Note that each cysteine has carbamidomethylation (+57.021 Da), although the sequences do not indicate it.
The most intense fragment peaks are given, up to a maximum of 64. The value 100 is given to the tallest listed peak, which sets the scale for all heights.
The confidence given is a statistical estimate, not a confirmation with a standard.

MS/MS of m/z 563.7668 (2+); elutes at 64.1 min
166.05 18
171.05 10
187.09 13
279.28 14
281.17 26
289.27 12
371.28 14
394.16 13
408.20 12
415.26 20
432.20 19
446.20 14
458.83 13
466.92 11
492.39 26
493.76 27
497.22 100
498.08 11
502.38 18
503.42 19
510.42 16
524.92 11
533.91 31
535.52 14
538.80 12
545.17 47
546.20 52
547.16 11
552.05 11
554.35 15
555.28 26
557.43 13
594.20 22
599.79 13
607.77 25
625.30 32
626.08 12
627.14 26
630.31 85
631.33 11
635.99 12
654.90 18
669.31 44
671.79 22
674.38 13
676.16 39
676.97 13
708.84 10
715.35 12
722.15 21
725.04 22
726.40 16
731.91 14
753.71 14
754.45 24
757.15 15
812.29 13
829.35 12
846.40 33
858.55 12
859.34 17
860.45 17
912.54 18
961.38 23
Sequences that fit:
  TISSLQSEDF (confidence 0.99)
Modified residues: none | Theoretical neutral mass: 1125.5190 Da | Intensity explained: 31% | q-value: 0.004
Assigned peaks: {"166.05": "y1", "187.09": "a2", "281.17": "y2", "371.28": "b4-H2O", "497.22": "y4", "498.08": "y4 13C", "502.38": "b5", "625.30": "y5", "630.31": "b6", "631.33": "b6 13C", "829.35": "b8-NH3", "846.40": "b8", "912.54": "y8", "961.38": "b9"}

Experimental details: Origin (species): Homo sapiens. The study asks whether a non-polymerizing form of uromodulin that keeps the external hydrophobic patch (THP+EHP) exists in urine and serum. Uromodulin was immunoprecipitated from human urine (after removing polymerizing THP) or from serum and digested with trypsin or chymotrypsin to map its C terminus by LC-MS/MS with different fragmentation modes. Conditions of this sample: method: Orbitrap Fusion Lumos, chymotrypsin digest, CID. The protease here was chymotrypsin. Fragmentation | CID. Expect fragment mass errors of up to 0.5 m/z.